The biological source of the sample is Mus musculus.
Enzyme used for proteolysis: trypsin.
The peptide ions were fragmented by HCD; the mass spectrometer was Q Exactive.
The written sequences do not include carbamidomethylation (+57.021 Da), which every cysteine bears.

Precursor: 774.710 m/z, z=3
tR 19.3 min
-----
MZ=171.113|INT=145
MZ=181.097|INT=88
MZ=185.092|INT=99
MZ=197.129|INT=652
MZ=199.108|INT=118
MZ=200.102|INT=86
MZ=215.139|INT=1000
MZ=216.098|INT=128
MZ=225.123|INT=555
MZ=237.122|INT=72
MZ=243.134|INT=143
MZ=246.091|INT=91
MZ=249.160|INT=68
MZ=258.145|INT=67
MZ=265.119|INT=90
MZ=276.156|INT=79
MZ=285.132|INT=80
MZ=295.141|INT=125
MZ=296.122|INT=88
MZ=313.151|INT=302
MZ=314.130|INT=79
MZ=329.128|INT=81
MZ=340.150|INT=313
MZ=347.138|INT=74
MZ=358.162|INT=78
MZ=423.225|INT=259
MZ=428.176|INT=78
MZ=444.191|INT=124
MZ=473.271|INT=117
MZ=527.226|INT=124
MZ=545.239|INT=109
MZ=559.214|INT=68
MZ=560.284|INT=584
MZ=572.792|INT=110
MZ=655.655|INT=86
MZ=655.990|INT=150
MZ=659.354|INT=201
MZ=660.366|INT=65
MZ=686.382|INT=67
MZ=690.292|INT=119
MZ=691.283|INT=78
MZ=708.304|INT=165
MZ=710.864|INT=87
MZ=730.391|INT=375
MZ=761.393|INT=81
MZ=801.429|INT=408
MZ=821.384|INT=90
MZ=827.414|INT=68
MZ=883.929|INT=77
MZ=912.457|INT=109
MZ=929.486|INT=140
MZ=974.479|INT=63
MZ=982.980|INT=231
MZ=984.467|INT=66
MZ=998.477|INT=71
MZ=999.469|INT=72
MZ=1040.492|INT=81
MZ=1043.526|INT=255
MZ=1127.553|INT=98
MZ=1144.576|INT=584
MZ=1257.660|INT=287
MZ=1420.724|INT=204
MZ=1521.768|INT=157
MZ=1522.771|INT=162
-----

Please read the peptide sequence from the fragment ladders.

A precursor at m/z 774.710 with charge 3+ means a neutral mass of 2321.108 Da.

y series, C-terminal residue first, counted from water plus a proton (19.018):
y2 276.156: +257.138 = perhaps E + K, or R + T (order unknown)
y3 423.225: +147.069 = F
y4 560.284: +137.059 = H
y5 659.354: +99.070 = V
y6 730.391: +71.037 = A
y7 801.429: +71.038 = A
y8 929.486: +128.057 = Q
y9 1043.526: +114.040 = N
y10 1144.576: +101.050 = T
y11 1257.660: +113.084 = L/I
y12 1420.724: +163.064 = Y
y13 1521.768: +101.044 = T
MH+ minus the last y ion: 800.35 = a gap (residues unknown)

b ladder from the N-terminus, baseline proton = 1.007:
b2 243.134: +242.127 = perhaps E + L/I, or K + N (order unknown)
b3 358.162: +115.028 = D

The complement of y 1521.768 lies 443.19 from b 358.162: a gap (residues unknown)

Partial sequence: [242.127]D[443.19]TYLTNQAAVHF[257.138]. L is written for L/I.

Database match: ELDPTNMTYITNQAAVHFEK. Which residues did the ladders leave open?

EL weighs 242.127, for the gap of 242.127.
PTNM weighs 443.184, for the gap of 443.19.
EK weighs 257.138, for the gap of 257.138.
Whole peptide: calculated 2321.100 Da, measured 2321.108.

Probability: 99%
Explained peaks: internal AV = 171.11, internal PT-H2O = 181.10, internal PT = 199.11, internal QA = 200.10, a2+ = 215.14, internal TN = 216.10, b2-H2O+ = 225.12, internal TY-CO = 237.12, b2+ = 243.13, internal NM = 246.09, y2-H2O+ = 258.15, internal TY = 265.12, y2+ = 276.16, internal PTN-H2O = 295.14, internal PTN = 313.15, internal TNM-H2O = 329.13, b3-H2O+ = 340.15, internal TNM = 347.14, b3+ = 358.16, y3+ = 423.23, internal DPTN = 428.18, internal PTNM = 444.19, internal PTNMT = 545.24, y4+ = 560.28, y10++ = 572.79, y17+++ = 655.66, y17+++ iso1 = 655.99, y5+ = 659.35, internal PTNMTY = 708.30, y12++ = 710.86, y6+ = 730.39, y13++ = 761.39, y7+ = 801.43, y15++ = 883.93, y8-NH3+ = 912.46, y8+ = 929.49, y17-NH3++ = 974.48, y17++ = 982.98, y18++ = 1040.49, y9+ = 1043.53, y10-NH3+ = 1127.55, y10+ = 1144.58, y11+ = 1257.66, y12+ = 1420.72, y13+ = 1521.77, y13+ iso1 = 1522.77